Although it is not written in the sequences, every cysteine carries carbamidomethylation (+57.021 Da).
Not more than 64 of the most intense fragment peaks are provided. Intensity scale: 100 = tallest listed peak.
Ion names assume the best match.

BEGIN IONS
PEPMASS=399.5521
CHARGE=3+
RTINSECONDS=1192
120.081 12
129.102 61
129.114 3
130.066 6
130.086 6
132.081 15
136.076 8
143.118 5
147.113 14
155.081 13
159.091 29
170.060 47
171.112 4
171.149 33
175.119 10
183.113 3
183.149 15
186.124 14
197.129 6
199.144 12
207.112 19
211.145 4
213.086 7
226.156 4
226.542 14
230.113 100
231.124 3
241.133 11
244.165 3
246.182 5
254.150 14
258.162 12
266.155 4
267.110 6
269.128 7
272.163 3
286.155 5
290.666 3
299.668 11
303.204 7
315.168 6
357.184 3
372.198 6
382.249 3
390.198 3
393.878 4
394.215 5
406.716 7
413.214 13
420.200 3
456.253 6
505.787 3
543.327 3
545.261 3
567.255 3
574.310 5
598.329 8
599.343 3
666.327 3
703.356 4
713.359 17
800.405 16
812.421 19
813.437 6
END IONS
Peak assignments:
y1-H2O+ 129.10
W immonium 159.09
y7+ 812.42
y3++ 207.11
y6+ 713.36
y1+ 147.11
y3+ 413.21
a2+ 258.16
y5++ 299.67
y5+ 598.33
y7++ 406.72
y1-NH3+ 130.09
y2-NH3++ 130.07
y8++ 456.25
b2+ 286.16
precursor-NH3+++ 13C 394.22
precursor-NH3+++ 393.88
y9++ 505.79
y5-H2O++ 290.67
y6++ 357.18
Candidates:
1. WVVVDGKHEK - 99%
Mods: none
Chemical formula: C55H85N15O15
Precursor mass error: -0.4 ppm
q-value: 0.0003
Protein match: Diguanylate cyclase (CBS1_03215, A0ABX5QQU9)
Location: 107-116
Taxon: Fervidobacterium changbaicum
Termini: one end was not made by the enzyme

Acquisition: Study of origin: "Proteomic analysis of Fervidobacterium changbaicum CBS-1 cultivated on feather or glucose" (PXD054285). The sample was sourced from Fervidobacterium changbaicum. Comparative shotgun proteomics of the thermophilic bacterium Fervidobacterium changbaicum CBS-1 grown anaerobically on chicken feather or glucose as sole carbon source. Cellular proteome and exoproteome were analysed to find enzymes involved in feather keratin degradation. Conditions of this sample: strain: CBS-1; genome: CP026721. Enzymatic digestion was performed using trypsin. The mass spectrometer used for acquisition was Orbitrap Exploris 480.